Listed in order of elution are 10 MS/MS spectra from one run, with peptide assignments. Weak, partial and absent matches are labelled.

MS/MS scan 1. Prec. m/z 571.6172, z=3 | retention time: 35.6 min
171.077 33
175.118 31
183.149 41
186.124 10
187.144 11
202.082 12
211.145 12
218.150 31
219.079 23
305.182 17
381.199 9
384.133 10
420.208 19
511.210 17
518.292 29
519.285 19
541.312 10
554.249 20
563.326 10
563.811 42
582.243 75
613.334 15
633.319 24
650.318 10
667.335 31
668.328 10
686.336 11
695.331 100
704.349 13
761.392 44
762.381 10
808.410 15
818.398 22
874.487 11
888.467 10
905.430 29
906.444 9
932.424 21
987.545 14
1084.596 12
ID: (cam)-MGHAGALISGGADTAQAK [low]; or MGH(cam)AGALISGGADTAQAK [very low]
Same sequence; the site is what is uncertain.
Fragment matches, taking the likeliest candidate: [(218.15, "y2 +AK"), (518.29, "y5 +TAQ"), (633.32, "y6 +D"), (704.35, "y7 +A"), (761.39, "y8 +G"), (381.20, "y8^2+"), (818.40, "y9 +G"), (905.43, "y10 +S"), (511.21, "b5"), (582.24, "b6 +A"), (695.33, "b7 +L"), (808.41, "b8 +I"), (686.34, "y7-H2O"), (554.25, "a6"), (667.34, "a7"), (202.08, "int. SGG")]

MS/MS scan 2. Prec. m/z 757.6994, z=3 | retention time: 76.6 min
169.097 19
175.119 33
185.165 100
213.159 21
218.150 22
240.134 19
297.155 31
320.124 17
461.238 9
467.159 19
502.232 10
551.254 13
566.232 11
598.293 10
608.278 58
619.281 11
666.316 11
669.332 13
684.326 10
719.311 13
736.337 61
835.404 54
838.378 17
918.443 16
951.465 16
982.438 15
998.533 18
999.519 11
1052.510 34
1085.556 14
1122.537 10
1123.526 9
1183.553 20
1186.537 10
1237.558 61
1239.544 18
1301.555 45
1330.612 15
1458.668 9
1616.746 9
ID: GTVPAQTASGAFMTLH(ox)AH(ox)QDAK [very low]
Fragment matches: [(218.15, "y2 +AK"), (461.24, "y4 +QD"), (838.38, "y7 +H(ox)AH(ox)"), (951.47, "y8 +L"), (1052.51, "y9 +T"), (1183.55, "y10 +M"), (1330.61, "y11 +F"), (1458.67, "y13 +GA"), (1616.75, "y15 +AS"), (240.13, "b3-H2O")]

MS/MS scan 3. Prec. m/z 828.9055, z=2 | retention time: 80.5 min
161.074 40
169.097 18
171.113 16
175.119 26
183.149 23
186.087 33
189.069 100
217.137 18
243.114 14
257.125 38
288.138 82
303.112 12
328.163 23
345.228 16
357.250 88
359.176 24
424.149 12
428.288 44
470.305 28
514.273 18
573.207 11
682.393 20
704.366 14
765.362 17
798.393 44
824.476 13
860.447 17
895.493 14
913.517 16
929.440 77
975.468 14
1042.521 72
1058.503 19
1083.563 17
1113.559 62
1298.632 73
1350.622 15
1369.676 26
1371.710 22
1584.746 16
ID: GMVAGQALMN(-nh3)GSEAPIK [moderate]
Fragment matches: [(357.25, "y3 +PIK"), (428.29, "y4 +A"), (798.39, "y8"), (929.44, "y9 +M"), (1042.52, "y10 +L"), (1113.56, "y11 +A"), (1298.63, "y13 +GQ"), (1369.68, "y14 +A"), (189.07, "b2 +GM"), (288.14, "b3 +V"), (359.18, "b4 +A"), (161.07, "a2"), (169.10, "int. AP"), (171.11, "int. VA"), (186.09, "int. GQ"), (257.13, "int. AGQ"), (328.16, "int. AGQA")]

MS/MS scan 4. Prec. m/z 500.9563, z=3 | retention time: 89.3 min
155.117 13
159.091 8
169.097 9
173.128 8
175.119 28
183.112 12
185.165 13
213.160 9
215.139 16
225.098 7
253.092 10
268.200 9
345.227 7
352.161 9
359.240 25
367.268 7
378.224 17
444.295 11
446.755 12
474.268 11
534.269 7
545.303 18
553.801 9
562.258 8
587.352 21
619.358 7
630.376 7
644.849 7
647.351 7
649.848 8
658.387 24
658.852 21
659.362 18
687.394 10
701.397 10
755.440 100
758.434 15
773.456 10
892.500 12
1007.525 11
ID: no reliable match

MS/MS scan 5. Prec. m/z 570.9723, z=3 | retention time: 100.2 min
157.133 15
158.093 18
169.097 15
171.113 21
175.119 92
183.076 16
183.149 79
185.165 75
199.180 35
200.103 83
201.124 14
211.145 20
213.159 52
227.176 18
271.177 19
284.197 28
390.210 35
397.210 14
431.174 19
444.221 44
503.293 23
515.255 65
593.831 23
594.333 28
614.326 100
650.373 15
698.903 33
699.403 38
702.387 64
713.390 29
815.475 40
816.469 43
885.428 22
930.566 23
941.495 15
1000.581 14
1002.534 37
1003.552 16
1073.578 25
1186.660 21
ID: AQIAASDLDLVVAGT(-h2o)ER [moderate]; or AQIAASDLDLVVAGTE(-h2o)R [very low]
Same sequence; the site is what is uncertain.
Protein's organism: Cupriavidus metallidurans
Fragment matches, taking the likeliest candidate: [(175.12, "y1 +R"), (444.22, "y4 +GT(-h2o)E"), (515.26, "y5 +A"), (614.33, "y6 +V"), (713.39, "y7 +V"), (941.50, "y9 +DL"), (200.10, "b2 +AQ"), (885.43, "b9"), (158.09, "y1-NH3"), (183.08, "b2-NH3"), (431.17, "int. SDLD")]

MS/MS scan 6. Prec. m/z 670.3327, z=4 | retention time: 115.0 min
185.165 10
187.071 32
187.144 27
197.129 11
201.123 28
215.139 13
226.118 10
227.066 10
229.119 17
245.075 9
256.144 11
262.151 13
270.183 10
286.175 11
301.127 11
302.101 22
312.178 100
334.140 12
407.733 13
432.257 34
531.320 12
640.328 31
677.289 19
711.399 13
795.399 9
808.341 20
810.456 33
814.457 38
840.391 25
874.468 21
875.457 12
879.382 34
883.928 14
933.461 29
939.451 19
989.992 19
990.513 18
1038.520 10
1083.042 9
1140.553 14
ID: AVVEDGQ(deam)IVIRPMNYLAMSYDHR [very low]
Fragment matches: [(312.18, "y2 +HR"), (677.29, "y5 +SYD"), (808.34, "y6 +M"), (879.38, "y7 +A"), (883.93, "y14^2+"), (933.46, "y15^2+ +V"), (989.99, "y16^2+ +I"), (1083.04, "y18^2+ +GQ(deam)"), (1140.55, "y19^2+ +D"), (270.18, "b3 +AVV"), (795.40, "b8-H2O"), (302.10, "int. EDG")]

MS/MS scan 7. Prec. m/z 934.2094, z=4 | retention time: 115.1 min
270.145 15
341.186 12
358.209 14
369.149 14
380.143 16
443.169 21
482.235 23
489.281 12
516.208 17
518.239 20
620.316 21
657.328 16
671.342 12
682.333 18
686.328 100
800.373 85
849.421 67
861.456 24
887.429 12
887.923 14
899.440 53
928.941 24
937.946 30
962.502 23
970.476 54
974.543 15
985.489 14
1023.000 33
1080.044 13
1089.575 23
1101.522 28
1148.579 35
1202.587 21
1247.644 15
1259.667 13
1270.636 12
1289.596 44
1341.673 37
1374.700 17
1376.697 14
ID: AGGGGSIGADSIAK(cam)AAPDGYTIGISTVSTMAVNPAC(cam)NPK [very low]
Fragment matches: [(358.21, "y3 +NPK"), (518.24, "y4 +C(cam)"), (686.33, "y6 +PA"), (800.37, "y7 +N"), (899.44, "y8 +V"), (970.48, "y9 +A"), (1101.52, "y10 +M"), (1289.60, "y12 +ST"), (1270.64, "b15"), (1341.67, "b16 +A"), (671.34, "b16^2+"), (887.43, "b20^2+"), (937.95, "b21^2+ +T"), (1023.00, "b23^2+ +IG"), (341.19, "y3-NH3"), (369.15, "b6-H2O"), (482.24, "b7-H2O"), (928.94, "b21-H2O^2+"), (985.49, "b22-H2O^2+"), (443.17, "int. NPAC(cam)"), (887.92, "b20^2+ 13C")]

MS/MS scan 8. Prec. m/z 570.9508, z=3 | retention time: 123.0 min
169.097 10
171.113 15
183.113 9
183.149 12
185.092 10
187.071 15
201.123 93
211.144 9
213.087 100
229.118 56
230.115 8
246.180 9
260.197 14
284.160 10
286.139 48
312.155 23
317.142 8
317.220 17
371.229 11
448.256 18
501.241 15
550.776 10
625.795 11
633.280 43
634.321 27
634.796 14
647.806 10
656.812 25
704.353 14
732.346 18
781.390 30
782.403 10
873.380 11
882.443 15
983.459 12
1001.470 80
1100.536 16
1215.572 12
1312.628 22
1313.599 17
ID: unidentified

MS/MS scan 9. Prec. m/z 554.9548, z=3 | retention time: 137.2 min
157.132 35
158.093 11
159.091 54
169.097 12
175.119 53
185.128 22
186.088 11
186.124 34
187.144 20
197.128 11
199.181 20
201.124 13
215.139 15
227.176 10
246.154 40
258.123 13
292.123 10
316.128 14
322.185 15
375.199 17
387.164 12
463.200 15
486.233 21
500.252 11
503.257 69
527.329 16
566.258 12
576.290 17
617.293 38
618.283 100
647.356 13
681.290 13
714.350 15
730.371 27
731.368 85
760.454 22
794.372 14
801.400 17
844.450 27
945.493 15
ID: LAWEFATILN(deam)QEAR [very high]
Share of listed intensity explained: 70%
Bonds covered: 10 of 13
Protein's organism: Cupriavidus metallidurans
Residues whose order the peaks leave open: L1-A2, W3-E4, F5-A6
Fragment matches: [(175.12, "y1 +R"), (246.15, "y2 +A"), (375.20, "y3 +E"), (503.26, "y4 +Q"), (618.28, "y5 +N(deam)"), (731.37, "y6 +L"), (844.45, "y7 +I"), (945.49, "y8 +T"), (185.13, "b2 +LA"), (500.25, "b4 +WE"), (158.09, "y1-NH3"), (486.23, "y4-NH3"), (157.13, "a2"), (187.14, "int. TI-CO"), (197.13, "int. TI-H2O"), (199.18, "int. IL-CO"), (215.14, "int. TI"), (227.18, "int. IL"), (258.12, "int. AW"), (316.13, "int. WE"), (387.16, "int. AWE"), (463.20, "int. WEF"), (159.09, "imm. W")]

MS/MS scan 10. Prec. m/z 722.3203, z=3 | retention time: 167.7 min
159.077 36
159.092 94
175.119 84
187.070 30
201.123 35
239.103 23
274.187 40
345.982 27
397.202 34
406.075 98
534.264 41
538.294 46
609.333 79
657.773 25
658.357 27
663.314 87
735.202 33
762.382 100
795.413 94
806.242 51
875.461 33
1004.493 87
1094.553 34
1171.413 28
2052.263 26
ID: C(pyrocam)DM(ox)VDDAELLELVEMEVR [moderate]
Fragment matches: [(175.12, "y1 +R"), (274.19, "y2 +V"), (534.26, "y4 +ME"), (663.31, "y5 +E"), (762.38, "y6 +V"), (875.46, "y7 +L"), (1004.49, "y8 +E"), (406.08, "b3 +C(pyrocam)DM(ox)"), (735.20, "b6 +VDD"), (806.24, "b7 +A"), (159.08, "int. DA-CO"), (187.07, "int. DA")]

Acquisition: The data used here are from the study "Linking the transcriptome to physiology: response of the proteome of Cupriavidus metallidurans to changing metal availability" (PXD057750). The sample was sourced from Cupriavidus metallidurans CH34. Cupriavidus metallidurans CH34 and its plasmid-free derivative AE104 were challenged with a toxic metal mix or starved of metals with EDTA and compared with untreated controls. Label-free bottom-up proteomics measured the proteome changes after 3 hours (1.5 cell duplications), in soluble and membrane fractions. The enzyme used for digestion was trypsin. Fragmentation was carried out by HCD, with Orbitrap Exploris 480 as the instrument.